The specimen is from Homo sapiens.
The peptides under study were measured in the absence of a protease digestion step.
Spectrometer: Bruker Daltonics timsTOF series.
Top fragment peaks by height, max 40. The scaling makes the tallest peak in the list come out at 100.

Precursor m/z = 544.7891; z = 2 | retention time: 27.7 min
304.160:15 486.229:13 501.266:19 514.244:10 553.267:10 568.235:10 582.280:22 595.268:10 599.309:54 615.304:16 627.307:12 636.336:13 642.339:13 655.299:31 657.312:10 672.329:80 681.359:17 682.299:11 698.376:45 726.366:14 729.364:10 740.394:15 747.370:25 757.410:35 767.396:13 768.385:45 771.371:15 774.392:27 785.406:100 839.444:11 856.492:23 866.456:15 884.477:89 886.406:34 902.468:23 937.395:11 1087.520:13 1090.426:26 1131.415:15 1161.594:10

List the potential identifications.
SVKDANGIVW
Assignment confidence: 0.99

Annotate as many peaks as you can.
y2 (304.16) | b5 (501.27) | b6 (615.30) | b7-NH3 (655.30) | b7 (672.33) | a8 (757.41) | b8-H2O (767.40) | b8-NH3 (768.39) | y7 (774.39) | b8 (785.41) | a9 (856.49) | b9-H2O (866.46) | b9 (884.48) | y8 (902.47)

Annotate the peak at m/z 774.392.
Peak at m/z 774.392, assigned y7: the last 7 residues (DANGIVW), charge 1+.

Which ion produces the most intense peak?
The m/z 785.406 peak is b8, meaning the first 8 residues (SVKDANGI), charge 1+.